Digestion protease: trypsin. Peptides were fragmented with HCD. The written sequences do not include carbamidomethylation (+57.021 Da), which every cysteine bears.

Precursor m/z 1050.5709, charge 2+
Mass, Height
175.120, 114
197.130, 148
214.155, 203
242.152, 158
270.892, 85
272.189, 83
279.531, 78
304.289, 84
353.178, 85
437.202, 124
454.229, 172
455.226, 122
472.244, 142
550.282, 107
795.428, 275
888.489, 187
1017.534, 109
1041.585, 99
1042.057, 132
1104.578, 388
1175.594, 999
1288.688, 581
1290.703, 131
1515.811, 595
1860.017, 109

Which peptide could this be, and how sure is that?
QIETINLIASENLTNTAVR
Assignment confidence: 99%

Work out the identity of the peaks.
* 175.120 = y1 +R
* 888.489 = y8
* 1017.534 = y9 +E
* 1104.578 = y10 +S
* 1175.594 = y11 +A
* 1288.688 = y12 +I
* 1515.811 = y14 +NL
* 242.152 = b2 +QI
* 472.244 = b4 +ET
* 353.178 = b3-H2O
* 454.229 = b4-H2O
* 795.428 = b7-NH3
* 214.155 = a2
* 1042.057 = precursor-NH3++